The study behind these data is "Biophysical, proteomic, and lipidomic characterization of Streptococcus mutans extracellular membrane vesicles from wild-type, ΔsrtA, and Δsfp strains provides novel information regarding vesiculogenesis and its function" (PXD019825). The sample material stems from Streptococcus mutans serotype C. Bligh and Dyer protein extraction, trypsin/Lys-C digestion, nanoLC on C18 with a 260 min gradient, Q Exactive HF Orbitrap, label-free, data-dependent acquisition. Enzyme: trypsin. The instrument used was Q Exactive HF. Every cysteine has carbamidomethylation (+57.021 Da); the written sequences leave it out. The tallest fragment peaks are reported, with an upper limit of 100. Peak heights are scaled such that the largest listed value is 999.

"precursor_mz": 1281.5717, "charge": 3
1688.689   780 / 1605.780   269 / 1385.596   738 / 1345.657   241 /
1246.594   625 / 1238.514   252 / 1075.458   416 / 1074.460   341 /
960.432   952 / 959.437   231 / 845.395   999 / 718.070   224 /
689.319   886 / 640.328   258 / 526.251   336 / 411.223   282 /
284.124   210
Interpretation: AIETAGYKPGEEVFLGFDCASSEFYDNGVYDYTK
Estimated probability: 60%
Neutral mass: 3841.693 Da
Fragment ions: 284.124: int PGE; 411.223: y3; 526.251: y4; 689.319: y5; 845.395: y7; 959.437: y8; 1074.460: y9; 1075.458: y9 isotope; 1246.594: b12; 1345.657: b13